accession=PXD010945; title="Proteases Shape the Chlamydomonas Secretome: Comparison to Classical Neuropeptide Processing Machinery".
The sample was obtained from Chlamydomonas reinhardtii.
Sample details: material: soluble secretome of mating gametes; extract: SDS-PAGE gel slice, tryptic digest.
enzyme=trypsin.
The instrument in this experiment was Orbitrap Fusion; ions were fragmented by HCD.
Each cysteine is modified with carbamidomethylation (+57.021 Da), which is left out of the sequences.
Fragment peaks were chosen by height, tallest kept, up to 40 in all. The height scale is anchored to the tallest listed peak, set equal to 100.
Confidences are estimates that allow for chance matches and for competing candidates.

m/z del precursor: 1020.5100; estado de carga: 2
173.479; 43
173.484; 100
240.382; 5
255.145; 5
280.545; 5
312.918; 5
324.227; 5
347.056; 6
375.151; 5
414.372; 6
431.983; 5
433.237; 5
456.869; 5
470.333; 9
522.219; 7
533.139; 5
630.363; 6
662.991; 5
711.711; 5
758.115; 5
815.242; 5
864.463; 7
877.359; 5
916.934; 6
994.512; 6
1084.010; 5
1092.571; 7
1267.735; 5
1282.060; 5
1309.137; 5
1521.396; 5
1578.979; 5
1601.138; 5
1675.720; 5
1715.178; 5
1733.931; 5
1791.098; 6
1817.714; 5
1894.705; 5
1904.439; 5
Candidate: FSTDAVNNVVEAYCPIIK
Estimated confidence: very likely, 90%
PTMs: only the fixed ones
Formula: C91H142N22O29S
Calculated monoisotopic mass: 2039.0034 Da
Backbone bonds with an ion: 5 of 17
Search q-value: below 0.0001
Marked peaks: y4 at 470.333, b5 at 522.219, y5 at 630.363, y7 at 864.463, y9 at 1092.571